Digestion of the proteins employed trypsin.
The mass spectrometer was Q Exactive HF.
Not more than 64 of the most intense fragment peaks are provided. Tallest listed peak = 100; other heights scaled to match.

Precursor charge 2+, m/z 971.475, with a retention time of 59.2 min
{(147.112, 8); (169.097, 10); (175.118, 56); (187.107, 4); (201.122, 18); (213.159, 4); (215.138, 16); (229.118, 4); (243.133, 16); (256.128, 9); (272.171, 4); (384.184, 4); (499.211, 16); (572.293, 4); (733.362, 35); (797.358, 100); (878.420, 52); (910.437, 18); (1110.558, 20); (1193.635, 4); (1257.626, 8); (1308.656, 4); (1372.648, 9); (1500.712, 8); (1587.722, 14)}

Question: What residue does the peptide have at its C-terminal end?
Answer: It is arginine (R).

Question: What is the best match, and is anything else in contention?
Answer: VSPASGADFSLLPMSYGSR
P(correct): 99%

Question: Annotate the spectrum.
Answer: 797.358 y7, 175.118 y1, 878.420 y17(2+), 1110.558 y10, 910.437 y8, 201.122 internal SL, 499.211 internal PASGAD, 169.097 b2-18, 1372.648 y12, 256.128 internal SPA, 1500.712 y14, 1257.626 y11, 187.107 b2, 384.184 internal PASGA

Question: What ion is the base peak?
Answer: mz=797.358; ion=y7; description=the last 7 residues (PMSYGSR), charge 1+

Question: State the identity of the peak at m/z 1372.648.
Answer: The ion observed at m/z 1372.648 is y12. It represents the last 12 residues (DFSLLPMSYGSR), charge 1+.